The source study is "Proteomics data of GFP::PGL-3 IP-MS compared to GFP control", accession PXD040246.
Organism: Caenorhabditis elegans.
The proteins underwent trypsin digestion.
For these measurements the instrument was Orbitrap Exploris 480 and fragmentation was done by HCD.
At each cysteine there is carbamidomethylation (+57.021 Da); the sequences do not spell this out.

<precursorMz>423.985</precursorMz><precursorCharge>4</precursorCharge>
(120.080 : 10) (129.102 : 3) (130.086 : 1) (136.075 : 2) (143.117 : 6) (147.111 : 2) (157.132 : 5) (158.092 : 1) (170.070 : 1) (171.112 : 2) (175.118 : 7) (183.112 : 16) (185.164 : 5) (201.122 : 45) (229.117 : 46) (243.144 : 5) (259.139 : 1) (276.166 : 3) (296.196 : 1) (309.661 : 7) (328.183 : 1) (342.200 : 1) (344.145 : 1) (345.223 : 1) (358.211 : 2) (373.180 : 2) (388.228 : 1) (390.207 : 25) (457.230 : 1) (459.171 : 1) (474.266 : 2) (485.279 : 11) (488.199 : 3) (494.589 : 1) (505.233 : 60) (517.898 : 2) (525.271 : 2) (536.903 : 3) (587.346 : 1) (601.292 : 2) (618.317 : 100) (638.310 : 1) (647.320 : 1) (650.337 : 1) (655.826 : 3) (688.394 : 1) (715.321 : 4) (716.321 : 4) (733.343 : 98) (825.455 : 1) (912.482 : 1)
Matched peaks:
120.080  immonium F
158.092  y1-NH3
175.118  y1
185.164  a2
345.223  y3
457.230  y4-NH3
474.266  y4
525.271  y9^2
587.346  y5
647.320  y11-NH3^2
655.826  y11^2
688.394  y6
825.455  y7
912.482  y8
Putative peptide: LVGIFNHSHTLEAVR, 90%
Molecular formula: C76H121N23O21; Share of listed intensity explained: 8%; Bonds covered: 9 of 14; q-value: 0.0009; Protein: UBX domain-containing protein 2 (ubxn-2, Q9N2W5); Location: 235-249; Species: Caenorhabditis elegans